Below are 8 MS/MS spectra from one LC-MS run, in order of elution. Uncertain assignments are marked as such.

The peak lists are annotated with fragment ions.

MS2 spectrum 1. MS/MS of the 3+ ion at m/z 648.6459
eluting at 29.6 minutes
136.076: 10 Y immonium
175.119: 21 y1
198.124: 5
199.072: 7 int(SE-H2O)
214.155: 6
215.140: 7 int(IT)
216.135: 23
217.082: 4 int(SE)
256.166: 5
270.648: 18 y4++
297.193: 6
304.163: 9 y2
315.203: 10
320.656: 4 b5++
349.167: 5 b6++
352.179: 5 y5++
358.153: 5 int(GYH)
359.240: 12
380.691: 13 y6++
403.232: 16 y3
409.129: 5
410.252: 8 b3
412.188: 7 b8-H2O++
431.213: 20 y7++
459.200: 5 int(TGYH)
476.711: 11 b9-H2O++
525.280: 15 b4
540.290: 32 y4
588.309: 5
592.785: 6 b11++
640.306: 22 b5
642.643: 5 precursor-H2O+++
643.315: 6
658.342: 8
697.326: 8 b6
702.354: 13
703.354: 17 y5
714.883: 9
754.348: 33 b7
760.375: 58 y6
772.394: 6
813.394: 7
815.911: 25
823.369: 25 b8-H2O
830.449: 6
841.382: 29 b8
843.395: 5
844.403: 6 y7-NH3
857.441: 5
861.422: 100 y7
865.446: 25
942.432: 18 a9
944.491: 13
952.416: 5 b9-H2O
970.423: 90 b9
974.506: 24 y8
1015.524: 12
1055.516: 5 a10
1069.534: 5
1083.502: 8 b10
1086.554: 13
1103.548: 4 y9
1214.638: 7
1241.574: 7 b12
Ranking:
1) [Carbamidomethyl]-RPVDDGGSEITGYHVER: fair, 70%

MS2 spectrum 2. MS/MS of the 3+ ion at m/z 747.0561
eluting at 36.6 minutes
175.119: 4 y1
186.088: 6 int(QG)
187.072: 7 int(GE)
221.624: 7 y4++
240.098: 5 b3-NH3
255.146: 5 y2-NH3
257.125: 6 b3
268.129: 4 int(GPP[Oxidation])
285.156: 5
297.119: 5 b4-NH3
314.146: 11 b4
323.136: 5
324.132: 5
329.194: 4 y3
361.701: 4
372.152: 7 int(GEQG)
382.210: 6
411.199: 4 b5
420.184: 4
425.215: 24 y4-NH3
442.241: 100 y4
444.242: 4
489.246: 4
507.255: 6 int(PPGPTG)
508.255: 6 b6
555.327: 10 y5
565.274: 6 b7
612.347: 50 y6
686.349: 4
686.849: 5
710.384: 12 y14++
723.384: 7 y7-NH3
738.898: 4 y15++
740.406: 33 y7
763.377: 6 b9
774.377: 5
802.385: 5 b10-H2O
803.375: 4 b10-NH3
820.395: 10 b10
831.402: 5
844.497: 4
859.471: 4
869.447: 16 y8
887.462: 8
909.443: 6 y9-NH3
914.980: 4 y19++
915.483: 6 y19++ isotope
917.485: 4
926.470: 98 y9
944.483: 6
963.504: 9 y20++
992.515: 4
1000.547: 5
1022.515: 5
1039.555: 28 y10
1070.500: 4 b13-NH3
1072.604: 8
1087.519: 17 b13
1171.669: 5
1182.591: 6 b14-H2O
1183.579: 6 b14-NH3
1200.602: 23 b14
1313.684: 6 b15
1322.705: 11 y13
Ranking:
1) GAQGPPGPTGPP[Oxidation]GLIGEQGIP[Oxidation]GPR: fair, 70%

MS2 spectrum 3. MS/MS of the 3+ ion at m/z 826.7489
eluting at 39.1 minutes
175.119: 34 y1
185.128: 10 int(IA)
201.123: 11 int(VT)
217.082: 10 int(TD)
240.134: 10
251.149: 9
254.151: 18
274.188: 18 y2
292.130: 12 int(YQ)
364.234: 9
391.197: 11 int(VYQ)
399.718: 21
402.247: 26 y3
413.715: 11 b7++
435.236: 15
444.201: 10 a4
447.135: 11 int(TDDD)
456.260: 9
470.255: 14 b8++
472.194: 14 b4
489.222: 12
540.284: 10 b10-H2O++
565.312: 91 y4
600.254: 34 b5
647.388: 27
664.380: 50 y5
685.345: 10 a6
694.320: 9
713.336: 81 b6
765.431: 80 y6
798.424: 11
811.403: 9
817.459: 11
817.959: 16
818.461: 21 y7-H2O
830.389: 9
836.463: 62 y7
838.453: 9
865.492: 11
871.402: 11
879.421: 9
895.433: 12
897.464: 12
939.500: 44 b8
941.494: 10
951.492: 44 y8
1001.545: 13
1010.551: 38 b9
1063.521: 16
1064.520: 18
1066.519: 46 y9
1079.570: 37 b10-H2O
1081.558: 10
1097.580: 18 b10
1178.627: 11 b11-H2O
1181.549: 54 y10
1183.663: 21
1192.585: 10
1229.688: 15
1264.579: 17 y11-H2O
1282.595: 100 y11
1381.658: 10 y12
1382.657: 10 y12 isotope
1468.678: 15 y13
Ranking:
1) GGYH[Carbamidomethyl]QLIIASVTDDDATVYQVR: tentative, 40%
2) [Carbamidomethyl]-GGYHQLIIASVTDDDATVYQVR: speculative, 30%

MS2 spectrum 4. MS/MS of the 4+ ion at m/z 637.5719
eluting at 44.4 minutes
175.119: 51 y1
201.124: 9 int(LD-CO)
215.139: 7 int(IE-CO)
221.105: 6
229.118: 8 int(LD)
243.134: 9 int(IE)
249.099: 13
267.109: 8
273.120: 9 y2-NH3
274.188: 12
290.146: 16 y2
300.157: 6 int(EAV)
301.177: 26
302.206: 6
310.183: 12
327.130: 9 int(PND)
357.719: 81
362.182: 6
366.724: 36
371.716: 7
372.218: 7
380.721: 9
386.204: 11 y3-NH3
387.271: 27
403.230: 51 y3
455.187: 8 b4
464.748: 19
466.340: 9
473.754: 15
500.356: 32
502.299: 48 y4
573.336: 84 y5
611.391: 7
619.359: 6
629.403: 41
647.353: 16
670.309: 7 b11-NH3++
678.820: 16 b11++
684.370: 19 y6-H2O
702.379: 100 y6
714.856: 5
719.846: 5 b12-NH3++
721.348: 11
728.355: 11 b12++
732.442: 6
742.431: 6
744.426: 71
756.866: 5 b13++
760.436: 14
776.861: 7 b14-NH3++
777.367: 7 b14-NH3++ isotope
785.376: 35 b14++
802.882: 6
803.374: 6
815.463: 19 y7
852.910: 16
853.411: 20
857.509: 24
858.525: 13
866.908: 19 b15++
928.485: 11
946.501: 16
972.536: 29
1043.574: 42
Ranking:
1) [Carbamidomethyl]-APNDFKLHDFNVGGYIEAVLDR: fair, 70%

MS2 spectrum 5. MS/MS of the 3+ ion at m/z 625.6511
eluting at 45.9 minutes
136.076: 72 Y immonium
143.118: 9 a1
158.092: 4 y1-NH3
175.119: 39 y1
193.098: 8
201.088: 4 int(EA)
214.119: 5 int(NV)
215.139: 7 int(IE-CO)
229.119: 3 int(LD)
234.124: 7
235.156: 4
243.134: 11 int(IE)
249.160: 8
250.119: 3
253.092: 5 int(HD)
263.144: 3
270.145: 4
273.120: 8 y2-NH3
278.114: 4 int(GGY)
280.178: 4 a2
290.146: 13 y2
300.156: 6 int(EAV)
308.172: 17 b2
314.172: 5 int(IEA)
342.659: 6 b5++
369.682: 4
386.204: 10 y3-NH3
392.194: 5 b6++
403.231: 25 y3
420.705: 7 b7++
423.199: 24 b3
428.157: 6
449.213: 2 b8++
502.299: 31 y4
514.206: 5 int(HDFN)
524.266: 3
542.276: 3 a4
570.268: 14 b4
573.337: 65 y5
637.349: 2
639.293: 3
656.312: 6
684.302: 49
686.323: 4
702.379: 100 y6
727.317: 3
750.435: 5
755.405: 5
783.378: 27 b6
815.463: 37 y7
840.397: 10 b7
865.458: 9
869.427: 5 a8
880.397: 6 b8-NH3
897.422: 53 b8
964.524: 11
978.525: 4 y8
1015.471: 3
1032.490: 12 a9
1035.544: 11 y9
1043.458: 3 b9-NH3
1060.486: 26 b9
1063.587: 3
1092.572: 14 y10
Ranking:
1) [Carbamidomethyl]-LHDFNVGGYIEAVLDR: fair, 65%
2) LH[Carbamidomethyl]DFNVGGYIEAVLDR: speculative, 10%

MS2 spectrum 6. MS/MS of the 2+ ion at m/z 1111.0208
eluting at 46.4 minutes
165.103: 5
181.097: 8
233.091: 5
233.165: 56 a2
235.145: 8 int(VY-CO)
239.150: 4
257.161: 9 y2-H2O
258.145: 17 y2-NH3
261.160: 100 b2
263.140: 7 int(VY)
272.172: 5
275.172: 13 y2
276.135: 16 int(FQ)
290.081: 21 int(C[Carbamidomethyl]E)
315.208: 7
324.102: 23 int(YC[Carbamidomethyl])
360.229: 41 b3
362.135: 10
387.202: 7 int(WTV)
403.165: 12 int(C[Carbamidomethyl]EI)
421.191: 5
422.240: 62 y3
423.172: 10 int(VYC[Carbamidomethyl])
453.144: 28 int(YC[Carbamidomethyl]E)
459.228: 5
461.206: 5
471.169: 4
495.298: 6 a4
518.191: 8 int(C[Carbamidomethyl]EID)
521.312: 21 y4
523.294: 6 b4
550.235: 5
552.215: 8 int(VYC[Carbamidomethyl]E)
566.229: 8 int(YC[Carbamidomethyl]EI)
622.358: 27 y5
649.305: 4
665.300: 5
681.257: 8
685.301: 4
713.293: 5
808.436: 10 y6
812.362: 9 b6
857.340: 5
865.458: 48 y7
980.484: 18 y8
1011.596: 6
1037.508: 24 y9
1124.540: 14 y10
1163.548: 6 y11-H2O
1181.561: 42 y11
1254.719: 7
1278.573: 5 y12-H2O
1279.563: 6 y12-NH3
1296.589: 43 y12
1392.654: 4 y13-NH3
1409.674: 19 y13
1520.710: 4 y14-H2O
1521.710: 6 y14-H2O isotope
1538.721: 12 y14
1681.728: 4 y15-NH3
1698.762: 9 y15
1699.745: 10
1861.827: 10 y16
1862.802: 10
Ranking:
1) FLVYC[Carbamidomethyl]EIDGSGN[Deamidated]GWTVFQK: firm, 99%

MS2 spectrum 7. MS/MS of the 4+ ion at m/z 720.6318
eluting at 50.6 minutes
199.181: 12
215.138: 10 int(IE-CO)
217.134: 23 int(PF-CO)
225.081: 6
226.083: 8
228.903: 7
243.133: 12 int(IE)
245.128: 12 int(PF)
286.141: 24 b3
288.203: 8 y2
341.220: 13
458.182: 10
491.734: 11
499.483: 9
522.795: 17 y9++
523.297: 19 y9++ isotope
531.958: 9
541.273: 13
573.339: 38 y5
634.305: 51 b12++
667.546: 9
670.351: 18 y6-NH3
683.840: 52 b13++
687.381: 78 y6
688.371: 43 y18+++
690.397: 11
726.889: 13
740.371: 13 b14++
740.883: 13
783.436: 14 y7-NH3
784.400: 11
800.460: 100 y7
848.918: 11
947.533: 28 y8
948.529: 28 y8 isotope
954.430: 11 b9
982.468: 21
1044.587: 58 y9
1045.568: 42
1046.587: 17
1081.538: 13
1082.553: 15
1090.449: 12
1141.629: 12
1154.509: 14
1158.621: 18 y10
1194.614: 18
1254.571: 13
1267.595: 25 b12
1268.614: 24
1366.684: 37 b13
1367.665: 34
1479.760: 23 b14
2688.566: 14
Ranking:
1) LGDPAEYAHLAQ[Deamidated]VIIENPFLNGEVIR: good, 95%

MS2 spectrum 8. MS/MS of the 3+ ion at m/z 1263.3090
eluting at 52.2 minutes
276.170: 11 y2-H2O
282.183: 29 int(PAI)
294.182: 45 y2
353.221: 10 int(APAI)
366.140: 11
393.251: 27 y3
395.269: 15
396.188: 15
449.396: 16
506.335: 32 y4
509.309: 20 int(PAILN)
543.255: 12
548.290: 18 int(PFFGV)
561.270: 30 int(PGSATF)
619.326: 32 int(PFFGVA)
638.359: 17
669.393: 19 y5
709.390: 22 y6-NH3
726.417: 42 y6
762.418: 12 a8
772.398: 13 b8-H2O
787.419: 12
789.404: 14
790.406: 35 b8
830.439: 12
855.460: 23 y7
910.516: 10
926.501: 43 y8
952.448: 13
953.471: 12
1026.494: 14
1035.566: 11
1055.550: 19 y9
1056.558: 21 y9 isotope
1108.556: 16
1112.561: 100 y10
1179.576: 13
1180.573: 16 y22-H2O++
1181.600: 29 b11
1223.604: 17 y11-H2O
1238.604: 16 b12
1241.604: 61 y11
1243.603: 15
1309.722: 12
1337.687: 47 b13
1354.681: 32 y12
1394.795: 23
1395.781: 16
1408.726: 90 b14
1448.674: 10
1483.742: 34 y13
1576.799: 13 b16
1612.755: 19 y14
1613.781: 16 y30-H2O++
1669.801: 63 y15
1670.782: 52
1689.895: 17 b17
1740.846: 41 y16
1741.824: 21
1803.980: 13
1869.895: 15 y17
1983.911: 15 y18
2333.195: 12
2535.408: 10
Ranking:
1) TKPGSATFPFFGVAPAILNEAGEELEGEAEGYLVFK as its M+2 isotope: firm, 99%

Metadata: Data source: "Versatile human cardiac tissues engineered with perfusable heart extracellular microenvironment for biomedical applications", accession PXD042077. The sample originates from Sus scrofa domesticus. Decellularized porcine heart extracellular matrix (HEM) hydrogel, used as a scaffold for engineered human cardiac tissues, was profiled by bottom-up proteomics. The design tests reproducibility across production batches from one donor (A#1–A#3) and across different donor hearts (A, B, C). Sample conditions: material: decellularized heart extracellular matrix hydrogel. Cleavage enzyme: trypsin. MS instrument: Q Exactive HF | fragmentation: HCD.